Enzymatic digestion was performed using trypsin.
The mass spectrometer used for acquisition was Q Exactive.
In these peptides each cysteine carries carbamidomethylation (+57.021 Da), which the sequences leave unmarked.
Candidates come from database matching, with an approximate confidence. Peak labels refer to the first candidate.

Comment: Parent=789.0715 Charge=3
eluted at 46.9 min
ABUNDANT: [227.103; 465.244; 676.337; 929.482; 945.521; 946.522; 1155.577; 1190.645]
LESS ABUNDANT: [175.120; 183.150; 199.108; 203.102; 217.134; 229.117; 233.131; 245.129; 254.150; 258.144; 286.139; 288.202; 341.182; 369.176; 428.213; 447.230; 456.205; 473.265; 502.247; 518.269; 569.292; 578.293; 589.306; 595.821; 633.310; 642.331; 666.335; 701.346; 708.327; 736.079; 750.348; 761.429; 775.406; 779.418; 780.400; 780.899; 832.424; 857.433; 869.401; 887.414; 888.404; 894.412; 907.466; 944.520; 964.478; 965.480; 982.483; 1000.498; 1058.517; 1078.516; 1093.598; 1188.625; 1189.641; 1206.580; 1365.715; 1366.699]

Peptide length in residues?
Its length is 24 residues.

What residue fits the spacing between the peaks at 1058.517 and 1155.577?
Spacing 97.060 -> proline (P), residue mass 97.053.

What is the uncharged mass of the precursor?
2364.193 Da, calculated as (m/z − 1.00728) × 3.

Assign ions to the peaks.
175.120 (y1 +R), 447.230 (y4 +SGQ), 518.269 (y5 +A), 589.306 (y6 +A), 676.337 (y7 +S), 775.406 (y8 +V), 832.424 (y9 +G), 929.482 (y10 +P), 465.244 (y10 2+), 1058.517 (y11 +E), 1155.577 (y12 +P), 578.293 (y12 2+), 1365.715 (y14 +PI), 203.102 (b2 +TT), 701.346 (b7), 887.414 (b9 +GE), 1000.498 (b10 +L), 569.292 (y12-H2O 2+), 286.139 (b3-H2O), 869.401 (b9-H2O), 982.483 (b10-H2O), 199.108 (internal PE-CO), 227.103 (internal PE), 254.150 (internal PGV), 258.144 (internal VSA), 341.182 (internal PGVS), 428.213 (internal TTQP)

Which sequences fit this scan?
TTTQPATGELPIPEPGVSAASGQR
ID confidence: 99%

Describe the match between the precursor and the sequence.
The expected m/z is 789.0713, making the error +0.2 ppm.

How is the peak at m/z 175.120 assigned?
The annotation at m/z 175.120 is y1, which stands for the last residue (R), charge 1+.

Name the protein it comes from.
Aspartate--tRNA(Asp/Asn) ligase (aspS, Q0RRF5), residues 2 to 25.

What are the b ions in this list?
b2, b7, b9 and b10.